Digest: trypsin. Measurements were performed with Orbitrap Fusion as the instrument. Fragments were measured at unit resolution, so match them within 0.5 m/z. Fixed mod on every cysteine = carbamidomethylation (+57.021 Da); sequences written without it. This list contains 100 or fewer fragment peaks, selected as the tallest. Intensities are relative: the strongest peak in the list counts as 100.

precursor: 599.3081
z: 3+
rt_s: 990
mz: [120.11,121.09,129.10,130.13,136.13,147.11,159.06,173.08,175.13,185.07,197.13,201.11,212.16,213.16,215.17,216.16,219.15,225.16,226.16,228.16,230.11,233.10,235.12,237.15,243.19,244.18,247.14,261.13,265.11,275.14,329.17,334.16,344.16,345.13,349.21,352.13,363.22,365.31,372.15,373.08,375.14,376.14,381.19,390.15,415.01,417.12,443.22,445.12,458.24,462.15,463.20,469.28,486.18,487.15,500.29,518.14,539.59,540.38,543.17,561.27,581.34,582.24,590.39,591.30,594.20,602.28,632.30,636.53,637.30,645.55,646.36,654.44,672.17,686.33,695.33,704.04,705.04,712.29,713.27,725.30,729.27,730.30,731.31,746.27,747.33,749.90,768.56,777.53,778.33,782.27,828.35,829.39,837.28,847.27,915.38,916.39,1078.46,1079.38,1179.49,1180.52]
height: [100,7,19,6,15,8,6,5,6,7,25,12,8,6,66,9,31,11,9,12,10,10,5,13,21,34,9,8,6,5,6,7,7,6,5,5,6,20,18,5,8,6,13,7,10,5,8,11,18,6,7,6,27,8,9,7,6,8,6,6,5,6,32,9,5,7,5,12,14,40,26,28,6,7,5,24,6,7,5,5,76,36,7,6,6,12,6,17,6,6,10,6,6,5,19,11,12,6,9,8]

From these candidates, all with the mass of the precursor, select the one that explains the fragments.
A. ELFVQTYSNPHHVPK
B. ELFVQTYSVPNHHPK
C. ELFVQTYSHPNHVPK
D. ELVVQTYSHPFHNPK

Selected: B, ELFVQTYSVPNHHPK. Matched b and y ions: 15 for A, 20 for B, 17 for C and 4 for D.

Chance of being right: 99%
Explained peaks: 147.11 y1, 244.18 y2, 381.19 y3, 632.30 y5, 729.27 y6, 365.31 y6 2+, 828.35 y7, 415.01 y7 2+, 915.38 y8, 458.24 y8 2+, 1078.46 y9, 1179.49 y10, 590.39 y10 2+, 654.44 y11 2+, 704.04 y12 2+, 777.53 y13 2+, 243.19 b2, 390.15 b3, 129.10 y1-H2O, 363.22 y3-H2O, 500.29 y4-H2O, 712.29 y6-NH3, 645.55 y11-H2O 2+, 225.16 b2-H2O, 372.15 b3-H2O, 215.17 a2, 120.11 imm(F), 136.13 imm(Y), 373.08 b3-H2O 13C, 730.30 y6 13C, 829.39 y7 13C, 916.39 y8 13C, 1079.38 y9 13C, 1180.52 y10 13C